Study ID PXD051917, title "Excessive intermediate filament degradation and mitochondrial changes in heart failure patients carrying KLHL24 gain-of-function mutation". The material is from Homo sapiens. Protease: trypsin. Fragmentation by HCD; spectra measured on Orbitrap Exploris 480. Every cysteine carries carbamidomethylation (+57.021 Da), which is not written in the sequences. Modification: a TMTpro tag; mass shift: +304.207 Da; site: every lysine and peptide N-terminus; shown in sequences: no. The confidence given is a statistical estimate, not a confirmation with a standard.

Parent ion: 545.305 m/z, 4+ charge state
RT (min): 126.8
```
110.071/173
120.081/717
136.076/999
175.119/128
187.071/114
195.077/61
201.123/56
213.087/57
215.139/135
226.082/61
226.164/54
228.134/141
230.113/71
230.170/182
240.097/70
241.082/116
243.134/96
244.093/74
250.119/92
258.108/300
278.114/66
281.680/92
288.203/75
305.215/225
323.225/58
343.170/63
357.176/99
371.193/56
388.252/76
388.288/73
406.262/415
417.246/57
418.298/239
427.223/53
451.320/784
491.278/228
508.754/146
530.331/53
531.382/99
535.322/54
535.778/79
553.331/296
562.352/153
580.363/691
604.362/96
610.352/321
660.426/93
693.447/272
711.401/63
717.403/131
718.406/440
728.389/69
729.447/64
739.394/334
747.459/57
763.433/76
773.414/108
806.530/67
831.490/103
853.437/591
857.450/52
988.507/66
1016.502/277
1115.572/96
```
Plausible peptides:
  TFGENYVQELLEK - almost certain
Elemental formula: C87[13C]14H158N18[15N]4O30; Theoretical neutral mass: 2177.1865 Da; Intensity explained: 70%; Cleavages seen: 11 of 12; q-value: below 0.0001; Precursor neutral mass: 2177.191 Da; Order not fixed by the main ion series: Q8-E9
Assigned peaks: 451.320 = y1 +K | 226.164 = y1^2+ | 580.363 = y2 +E | 693.447 = y3 +L | 806.530 = y4 +L | 406.262 = b1 +T | 553.331 = b2 +F | 610.352 = b3 +G | 739.394 = b4 +E | 853.437 = b5 +N | 1016.502 = b6 +Y | 1115.572 = b7 +V | 562.352 = y2-18 | 281.680 = y2-18^2+ | 711.401 = y9-18^2+ | 535.322 = b2-18 | 988.507 = a6 | 187.071 = int(GE) | 215.139 = int(EL-28) | 226.082 = int(EN-18) | 228.134 = int(VQ) | 230.113 = int(QE-28) | 240.097 = int(QE-18) | 243.134 = int(EL) | 244.093 = int(EN) | 250.119 = int(NY-28) | 258.108 = int(QE) | 278.114 = int(NY) | 357.176 = int(VQE) | 371.193 = int(QEL) | 120.081 = immonium F | 136.076 = immonium Y | 305.215 = intact tag